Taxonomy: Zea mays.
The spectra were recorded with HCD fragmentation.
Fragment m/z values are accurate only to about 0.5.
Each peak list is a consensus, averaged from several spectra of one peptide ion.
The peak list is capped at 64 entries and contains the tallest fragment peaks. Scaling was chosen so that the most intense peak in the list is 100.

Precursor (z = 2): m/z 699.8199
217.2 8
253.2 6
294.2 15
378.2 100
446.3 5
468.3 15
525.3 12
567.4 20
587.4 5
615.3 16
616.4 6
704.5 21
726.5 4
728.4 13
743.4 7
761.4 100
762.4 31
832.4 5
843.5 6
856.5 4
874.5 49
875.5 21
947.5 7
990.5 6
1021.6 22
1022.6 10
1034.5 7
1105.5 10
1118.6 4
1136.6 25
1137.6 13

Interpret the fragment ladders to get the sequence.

The precursor appears at m/z 699.8199 with charge 2+; its neutral mass is 1397.625 Da.

y series from the C-terminal end, starting value H2O + H+ (19.018):
y2 294.2: +275.2 = a gap that could be F + K/Q, or K/Q + M(+15.99)
y? 567.4: +273.2 = a gap that could be S + W
y? 704.5: +137.1 = H
y? 761.4: +56.9 = G
y? 874.5: +113.1 = L/I
y? 1021.6: +147.1 = F
y? 1136.6: +115.0 = D
What is left from the last y ion to MH+: 262.0 = a gap that could be D + F, or D + M(+15.99), or M + M, or V + Y

The b series is read from the N-terminus and starts from a proton (1.007):
b? 378.2: +377.2 = unidentified residues
b? 525.3: +147.1 = F
b? 832.4: +307.1 = unidentified residues
b? 947.5: +115.1 = D
b? 1034.5: +87.0 = S
b? 1105.5: +71.0 = A
Delta mass, final b ion to full peptide (MH+ minus water): 275.1 = a gap that could be F + K/Q, or K/Q + M(+15.99)

Result: (262.0 Da)DFLGHDSA(275.2 Da), incomplete where a mass is shown. L stands for leucine or isoleucine, which have the same mass.

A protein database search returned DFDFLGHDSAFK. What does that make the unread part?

DF accounts for the 262.0 gap (calc. 262.095).
FK accounts for the 275.2 gap (calc. 275.163).
The whole peptide comes to 1397.625 Da, against 1397.625 measured.

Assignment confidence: very strong, 99%
Explained peaks:
- 294.2: y2+
- 378.2: b3+
- 525.3: b4+
- 567.4: y5+
- 704.5: y6+
- 743.4: y7-H2O+
- 761.4: y7+
- 762.4: y7+ isotope
- 832.4: b7+
- 856.5: y8-H2O+
- 874.5: y8+
- 875.5: y8+ isotope
- 947.5: b8+
- 1021.6: y9+
- 1022.6: y9+ isotope
- 1034.5: b9+
- 1105.5: b10+
- 1118.6: y10-H2O+
- 1136.6: y10+
- 1137.6: y10+ isotope